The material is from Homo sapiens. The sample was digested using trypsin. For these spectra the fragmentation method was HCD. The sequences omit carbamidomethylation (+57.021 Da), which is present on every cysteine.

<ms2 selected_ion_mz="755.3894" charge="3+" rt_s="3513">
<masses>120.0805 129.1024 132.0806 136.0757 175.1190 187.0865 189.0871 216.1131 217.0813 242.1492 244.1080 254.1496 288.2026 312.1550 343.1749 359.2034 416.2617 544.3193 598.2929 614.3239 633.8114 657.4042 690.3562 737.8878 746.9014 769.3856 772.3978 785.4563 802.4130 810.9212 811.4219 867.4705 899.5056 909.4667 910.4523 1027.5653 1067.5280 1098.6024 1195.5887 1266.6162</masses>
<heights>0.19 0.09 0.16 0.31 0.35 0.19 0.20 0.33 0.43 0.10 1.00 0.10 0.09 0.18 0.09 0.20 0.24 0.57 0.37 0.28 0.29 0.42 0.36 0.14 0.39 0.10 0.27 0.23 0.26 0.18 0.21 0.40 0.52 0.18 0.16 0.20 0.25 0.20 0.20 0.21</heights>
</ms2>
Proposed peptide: (+43.01)-SEASLLQLLAGAGTHGTPSAPSR
Conf.: 0.99
PTMs: carbamylation on the N-terminus | Molecular formula: C95H158N30O34 | Share of listed intensity explained: 44% | Cleavages seen: 12 of 22 | Source protein: Pleckstrin homology domain-containing family G member 5 (PLEKHG5, O94827) | Location: 878-900 | Species: Homo sapiens | Observed mass: 2263.146 Da | Order not shown by the fragments: S1-L5, G11-A12, G13-T14, G16-T17, P18-A20, P21-S22
Matched peaks: y1 175.12 | y3 359.20 | y6 614.32 | y9 909.47 | y11 1067.53 | y13 1195.59 | y13++ 598.29 | y14 1266.62 | y14++ 633.81 | y15++ 690.36 | y17++ 810.92 | y18++ 867.47 | b7 772.40 | b15++ 746.90 | y17-NH3++ 802.41 | b15-H2O++ 737.89 | int. LQ 242.15 | y17++ isotope 811.42